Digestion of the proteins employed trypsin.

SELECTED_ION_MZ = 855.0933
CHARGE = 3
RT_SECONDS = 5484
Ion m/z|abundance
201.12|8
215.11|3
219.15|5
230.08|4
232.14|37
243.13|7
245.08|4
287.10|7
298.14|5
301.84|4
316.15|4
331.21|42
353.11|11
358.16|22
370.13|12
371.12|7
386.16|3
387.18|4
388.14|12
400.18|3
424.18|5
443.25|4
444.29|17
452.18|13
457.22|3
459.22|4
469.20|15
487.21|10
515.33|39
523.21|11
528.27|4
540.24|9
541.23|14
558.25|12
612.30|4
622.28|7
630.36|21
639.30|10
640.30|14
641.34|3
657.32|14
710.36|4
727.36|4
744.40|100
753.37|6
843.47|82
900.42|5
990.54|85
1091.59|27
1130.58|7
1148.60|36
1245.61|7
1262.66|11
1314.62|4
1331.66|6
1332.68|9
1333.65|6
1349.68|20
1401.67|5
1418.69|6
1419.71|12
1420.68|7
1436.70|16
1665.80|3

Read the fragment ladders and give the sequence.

The precursor has m/z 855.0933 and charge 3+, which gives a neutral mass of 2562.258 Da.

Stepping through the y ions from the C-terminus, beginning from water plus a proton (19.018):
y2 232.14: +213.12 = a gap, perhaps G + R, or N + V
y3 331.21: +99.07 = V
y4 444.29: +113.08 = L/I
y5 515.33: +71.04 = A
y6 630.36: +115.03 = D
y7 744.40: +114.04 = N
y8 843.47: +99.07 = V
y9 990.54: +147.07 = F
y10 1091.59: +101.05 = T
y11 1148.60: +57.01 = G
y12 1262.66: +114.06 = N
y13 1349.68: +87.02 = S
y14 1436.70: +87.02 = S
From the final y ion to the whole peptide (MH+): 1126.57 = a gap, left open

b series, read from the N-terminus, starting from a proton (1.007):
b ion 287.10: +286.09 = a gap, left open
b ion 388.14: +101.04 = T
b ion 487.21: +99.07 = V
b ion 558.25: +71.04 = A
b ion 657.32: +99.07 = V

b 657.32 plus y 1436.70 differs from the neutral mass plus two protons by 470.25 = a gap, left open

What the steps support is {286.09}TVAV{470.25}SSNGTFVNDALV{213.12}; they leave the rest open. L stands for leucine or isoleucine, which have the same mass.

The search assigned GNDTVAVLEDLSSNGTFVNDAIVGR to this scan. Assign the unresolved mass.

286.09 Da is GND, whose residues add up to 286.091.
470.25 Da is LEDL, whose residues add up to 470.238.
213.12 Da is GR, whose residues add up to 213.123.
The peptide's calculated mass is 2562.256 Da.

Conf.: 0.99
What each peak is:
* 201.12 = internal TV
* 215.11 = y2-NH3
* 230.08 = internal ND
* 232.14 = y2
* 243.13 = internal LE
* 245.08 = internal ED
* 287.10 = b3
* 298.14 = internal DTV-H2O
* 316.15 = internal DTV
* 331.21 = y3
* 358.16 = internal LED
* 370.13 = b4-H2O
* 371.12 = b4-NH3
* 387.18 = internal DTVA
* 388.14 = b4
* 444.29 = y4
* 459.22 = a5
* 469.20 = b5-H2O
* 487.21 = b5
* 515.33 = y5
* 540.24 = b6-H2O
* 541.23 = b6-NH3
* 558.25 = b6
* 630.36 = y6
* 639.30 = b7-H2O
* 640.30 = b7-NH3
* 657.32 = b7
* 727.36 = y7-NH3
* 744.40 = y7
* 753.37 = b8-NH3
* 843.47 = y8
* 990.54 = y9
* 1091.59 = y10
* 1130.58 = y11-H2O
* 1148.60 = y11
* 1245.61 = y12-NH3
* 1262.66 = y12
* 1331.66 = y13-H2O
* 1332.68 = y13-NH3
* 1349.68 = y13
* 1418.69 = y14-H2O
* 1419.71 = y14-NH3
* 1436.70 = y14